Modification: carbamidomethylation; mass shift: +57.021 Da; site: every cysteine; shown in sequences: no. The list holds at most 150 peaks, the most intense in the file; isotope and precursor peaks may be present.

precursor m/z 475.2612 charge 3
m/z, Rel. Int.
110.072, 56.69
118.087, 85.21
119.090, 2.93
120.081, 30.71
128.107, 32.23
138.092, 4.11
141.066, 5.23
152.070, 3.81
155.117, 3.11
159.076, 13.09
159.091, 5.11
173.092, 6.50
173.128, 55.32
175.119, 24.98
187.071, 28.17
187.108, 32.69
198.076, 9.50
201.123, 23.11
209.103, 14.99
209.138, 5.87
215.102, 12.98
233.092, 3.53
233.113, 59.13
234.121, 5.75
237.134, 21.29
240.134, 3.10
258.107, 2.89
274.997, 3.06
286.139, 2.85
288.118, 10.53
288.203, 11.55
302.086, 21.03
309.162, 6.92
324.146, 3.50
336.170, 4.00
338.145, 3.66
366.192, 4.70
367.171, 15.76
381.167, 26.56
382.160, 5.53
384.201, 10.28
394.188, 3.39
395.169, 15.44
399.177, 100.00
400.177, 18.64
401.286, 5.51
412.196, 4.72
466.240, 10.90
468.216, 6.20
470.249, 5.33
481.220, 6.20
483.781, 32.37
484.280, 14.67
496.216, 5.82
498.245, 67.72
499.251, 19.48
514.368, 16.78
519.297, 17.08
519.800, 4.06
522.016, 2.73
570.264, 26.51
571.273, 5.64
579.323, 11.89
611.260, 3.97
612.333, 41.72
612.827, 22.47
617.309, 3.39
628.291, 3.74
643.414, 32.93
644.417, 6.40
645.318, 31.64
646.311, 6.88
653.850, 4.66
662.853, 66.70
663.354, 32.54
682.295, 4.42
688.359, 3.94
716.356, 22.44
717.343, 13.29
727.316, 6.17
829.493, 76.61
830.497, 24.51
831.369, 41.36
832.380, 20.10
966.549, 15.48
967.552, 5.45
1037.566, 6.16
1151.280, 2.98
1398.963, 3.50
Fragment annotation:
175.12 y1
288.20 y2
401.29 y3
514.37 y4
643.41 y5
829.49 y6
966.55 y7
483.78 y7++
519.30 y8++
612.33 y10++
662.85 y11++
201.12 b2
653.85 y11-H2O++
240.13 b3-H2O
173.13 a2
258.11 internal GEA
288.12 internal TGE
338.15 internal EAH
395.17 internal GEAH
110.07 imm(H)
159.09 imm(W)
484.28 y7++ 13C
519.80 y8++ 13C
644.42 y5 13C
663.35 y11++ 13C
830.50 y6 13C
967.55 y7 13C
Top hit: VTGEAHWEILLR, firm, 99%
Intensity explained: 38%
Cleavages seen: 10 of 11
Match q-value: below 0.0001
Order not shown by the fragments: G3-E4
Probable co-eluting peptide: NFHVFADV, 2+, precursor 474.73. Ions: y1 118.09, y2 233.11, b3 399.18, b4 498.25, b5 645.32, b6 716.36

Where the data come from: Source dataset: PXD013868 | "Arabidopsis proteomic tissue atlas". Sample source (organism): Arabidopsis thaliana. Sample conditions: strain: Columbia-0; genotype: wild type. The protease used was trypsin. The instrument was Q Exactive HF, and the fragmentation method was HCD.